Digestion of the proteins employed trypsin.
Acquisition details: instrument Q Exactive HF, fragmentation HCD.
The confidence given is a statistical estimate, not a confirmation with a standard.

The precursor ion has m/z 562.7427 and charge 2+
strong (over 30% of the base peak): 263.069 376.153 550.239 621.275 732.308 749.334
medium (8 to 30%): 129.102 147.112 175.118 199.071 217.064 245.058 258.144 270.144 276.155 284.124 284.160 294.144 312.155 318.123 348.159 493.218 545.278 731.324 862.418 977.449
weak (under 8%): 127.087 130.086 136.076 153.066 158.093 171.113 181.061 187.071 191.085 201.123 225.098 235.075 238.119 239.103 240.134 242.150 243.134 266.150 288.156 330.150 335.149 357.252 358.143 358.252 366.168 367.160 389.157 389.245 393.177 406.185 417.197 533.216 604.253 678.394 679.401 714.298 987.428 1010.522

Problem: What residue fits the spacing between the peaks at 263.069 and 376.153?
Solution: The distance between the peaks is 113.084, which fits the residue mass of leucine or isoleucine (L/I), 113.084.

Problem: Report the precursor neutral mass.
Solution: 1123.471 Da, where the mass equals 2 times (m/z − 1.00728).

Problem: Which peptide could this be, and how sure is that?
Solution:
1. M[+15.9949]DIQAGSAC[+57.0215]R, probability 99%

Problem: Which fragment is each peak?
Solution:
ion	m/z
y1-NH3	158.093
y1	175.118
b2-CH4SO	199.071
a2	235.075
int IQ	242.150
b2-H2O	245.058
b2	263.069
b3-CH4SO	312.155
y2-NH3	318.123
y2	335.149
a3	348.159
b3-H2O	358.143
y7-H2O++	366.168
b3	376.153
y3-NH3	389.157
y3	406.185
y4	493.218
y5-NH3	533.216
y5	550.239
y6-NH3	604.253
y6	621.275
y7-H2O	731.324
y7-NH3	732.308
y7	749.334
y8	862.418
y9	977.449

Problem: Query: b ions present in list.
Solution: b2 and b3.

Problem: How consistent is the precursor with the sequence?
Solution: By calculation the m/z is 562.7448, which means an error of -3.7 ppm.

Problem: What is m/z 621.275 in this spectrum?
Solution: m/z: 621.275 | Ion: y6 | Description: the last 6 residues (AGSACR), charge 1+